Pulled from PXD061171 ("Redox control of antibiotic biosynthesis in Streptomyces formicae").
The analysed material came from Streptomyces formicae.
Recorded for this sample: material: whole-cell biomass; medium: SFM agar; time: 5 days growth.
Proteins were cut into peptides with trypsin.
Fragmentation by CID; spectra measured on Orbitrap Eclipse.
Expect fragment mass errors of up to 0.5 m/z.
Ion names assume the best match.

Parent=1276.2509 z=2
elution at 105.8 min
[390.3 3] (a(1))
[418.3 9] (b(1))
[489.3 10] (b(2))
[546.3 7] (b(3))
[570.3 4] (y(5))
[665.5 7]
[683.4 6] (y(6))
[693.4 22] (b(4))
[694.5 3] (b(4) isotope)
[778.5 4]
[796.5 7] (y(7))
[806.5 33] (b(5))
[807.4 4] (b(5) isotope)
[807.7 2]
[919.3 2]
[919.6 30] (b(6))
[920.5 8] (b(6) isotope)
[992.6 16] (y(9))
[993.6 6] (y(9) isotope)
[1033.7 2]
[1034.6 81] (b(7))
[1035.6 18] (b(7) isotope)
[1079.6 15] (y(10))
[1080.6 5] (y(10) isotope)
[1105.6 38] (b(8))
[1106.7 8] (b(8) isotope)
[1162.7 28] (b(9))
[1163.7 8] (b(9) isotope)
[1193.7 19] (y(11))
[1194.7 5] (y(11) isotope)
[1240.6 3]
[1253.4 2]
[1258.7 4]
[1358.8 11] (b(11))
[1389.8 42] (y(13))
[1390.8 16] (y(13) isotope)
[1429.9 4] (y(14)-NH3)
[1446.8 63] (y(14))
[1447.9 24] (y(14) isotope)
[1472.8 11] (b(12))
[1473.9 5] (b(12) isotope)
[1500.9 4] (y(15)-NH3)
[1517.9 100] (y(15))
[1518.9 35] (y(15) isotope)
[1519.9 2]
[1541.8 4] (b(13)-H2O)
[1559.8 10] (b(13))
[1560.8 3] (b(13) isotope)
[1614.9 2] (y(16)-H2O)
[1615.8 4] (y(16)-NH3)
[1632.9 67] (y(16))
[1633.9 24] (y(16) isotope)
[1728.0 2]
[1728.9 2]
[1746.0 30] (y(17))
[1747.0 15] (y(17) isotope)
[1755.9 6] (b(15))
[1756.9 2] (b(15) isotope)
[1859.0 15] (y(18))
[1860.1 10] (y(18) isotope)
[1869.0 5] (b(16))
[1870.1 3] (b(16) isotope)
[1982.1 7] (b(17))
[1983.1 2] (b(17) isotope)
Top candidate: [+304.2071]-LAGFLIDAGPVNSPVLLQIGPR
Probability correct: 0.99
Modified residues: a TMTpro tag on the N-terminus; Calculated monoisotopic mass: 2550.4858 Da; Share of listed intensity explained: 96%; Bond coverage: 15 of 21; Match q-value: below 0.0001; Organism: Streptomyces formicae; Precursor neutral mass: 2550.487 Da; Order not fixed by the main ion series: P10-V11, P14-V15, Q18-R22